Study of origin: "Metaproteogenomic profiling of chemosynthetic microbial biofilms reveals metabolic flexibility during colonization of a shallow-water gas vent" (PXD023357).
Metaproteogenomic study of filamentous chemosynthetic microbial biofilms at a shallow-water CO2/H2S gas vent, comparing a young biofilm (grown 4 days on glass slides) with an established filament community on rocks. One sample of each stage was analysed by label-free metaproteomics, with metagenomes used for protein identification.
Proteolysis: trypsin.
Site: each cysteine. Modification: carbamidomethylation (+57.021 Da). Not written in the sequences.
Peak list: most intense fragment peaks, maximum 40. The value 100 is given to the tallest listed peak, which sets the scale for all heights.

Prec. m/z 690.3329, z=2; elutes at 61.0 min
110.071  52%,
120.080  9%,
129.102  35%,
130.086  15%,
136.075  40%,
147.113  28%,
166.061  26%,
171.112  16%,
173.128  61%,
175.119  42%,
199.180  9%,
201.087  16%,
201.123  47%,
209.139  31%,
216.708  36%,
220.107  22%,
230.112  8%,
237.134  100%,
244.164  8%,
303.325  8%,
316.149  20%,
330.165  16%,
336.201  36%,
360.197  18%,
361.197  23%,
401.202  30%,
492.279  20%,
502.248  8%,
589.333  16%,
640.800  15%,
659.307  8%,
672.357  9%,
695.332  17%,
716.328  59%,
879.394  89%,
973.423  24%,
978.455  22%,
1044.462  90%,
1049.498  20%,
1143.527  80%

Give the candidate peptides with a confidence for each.
VHVAYDEEVYR (99%)

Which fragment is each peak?
110.071 immonium H, 136.075 immonium Y, 171.112 VA internal, 175.119 y1, 209.139 a2, 237.134 b2, 336.201 b3, 640.800 y10(2+), 695.332 y5, 973.423 y7, 1044.462 y8, 1143.527 y9

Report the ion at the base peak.
The peak at m/z 237.134 is assigned to b2, which represents the first 2 residues (VH), charge 1+.

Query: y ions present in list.
y1, y5, y7, y8, y9 and y10.